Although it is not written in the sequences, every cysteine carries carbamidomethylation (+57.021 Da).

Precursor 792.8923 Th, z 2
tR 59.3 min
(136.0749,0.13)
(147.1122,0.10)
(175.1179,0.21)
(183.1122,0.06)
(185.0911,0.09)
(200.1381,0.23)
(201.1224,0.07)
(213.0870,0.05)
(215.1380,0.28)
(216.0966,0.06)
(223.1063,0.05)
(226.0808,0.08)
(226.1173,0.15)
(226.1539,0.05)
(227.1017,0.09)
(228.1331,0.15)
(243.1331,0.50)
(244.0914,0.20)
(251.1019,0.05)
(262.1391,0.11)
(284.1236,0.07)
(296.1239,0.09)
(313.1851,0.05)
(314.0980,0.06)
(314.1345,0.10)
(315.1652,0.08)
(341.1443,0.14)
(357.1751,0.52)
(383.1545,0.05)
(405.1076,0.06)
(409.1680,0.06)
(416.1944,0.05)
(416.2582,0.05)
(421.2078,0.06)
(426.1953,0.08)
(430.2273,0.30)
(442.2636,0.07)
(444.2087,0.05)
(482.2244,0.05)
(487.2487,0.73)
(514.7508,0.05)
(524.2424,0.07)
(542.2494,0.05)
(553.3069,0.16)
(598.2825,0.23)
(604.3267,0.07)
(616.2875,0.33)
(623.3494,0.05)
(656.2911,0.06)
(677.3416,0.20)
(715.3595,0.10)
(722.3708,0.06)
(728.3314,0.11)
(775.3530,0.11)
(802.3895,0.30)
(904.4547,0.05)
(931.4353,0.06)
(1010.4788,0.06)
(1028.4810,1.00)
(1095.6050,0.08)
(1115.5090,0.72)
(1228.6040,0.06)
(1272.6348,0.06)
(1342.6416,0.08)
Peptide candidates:
- IENISPESVEGPADK (confident, 99%)
PTMs: none; Elemental formula: C67H109N17O27; Theoretical neutral mass: 1583.7679 Da; Bonds covered: 12 of 14; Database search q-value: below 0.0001; Observed mass: 1583.770 Da; Order taken from the database: I1-E2, P12-A13
Annotated peaks:
ion	m/z
y1 +K	147.1122
y2 +D	262.1391
y4 +PA	430.2273
y5 +G	487.2487
y6 +E	616.2875
y7 +V	715.3595
y8 +S	802.3895
y9 +E	931.4353
y10 +P	1028.4810
y10 2+	514.7508
y11 +S	1115.5090
y12 +I	1228.6040
y13 +N	1342.6416
b2 +IE	243.1331
b3 +N	357.1751
y3-H2O	315.1652
y6-H2O	598.2825
y10-H2O	1010.4788
a2	215.1380
internal-IS-H2O	183.1122
internal-SP	185.0911
internal-NI-CO	200.1381
internal-IS	201.1224
internal-EN-CO	216.0966
internal-EN-H2O	226.0808
internal-GPA	226.1173
internal-PE	227.1017
internal-NI	228.1331
internal-EN	244.0914
internal-EGP	284.1236
internal-SPE-H2O	296.1239
internal-SPE	314.1345
internal-GPAD	341.1443
internal-ENIS	444.2087

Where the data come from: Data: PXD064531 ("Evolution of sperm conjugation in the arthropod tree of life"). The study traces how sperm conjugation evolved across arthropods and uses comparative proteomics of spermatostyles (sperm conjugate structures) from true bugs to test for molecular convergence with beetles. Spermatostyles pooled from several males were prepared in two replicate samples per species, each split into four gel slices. Recorded for this sample: organism: Cuerna striata; material: spermatostyles (pooled from several males); extract: SDS-PAGE gel slice, in-gel tryptic digest; fraction: gel slice 3. The digestion used trypsin. Mass spectrometer: Orbitrap Fusion Lumos.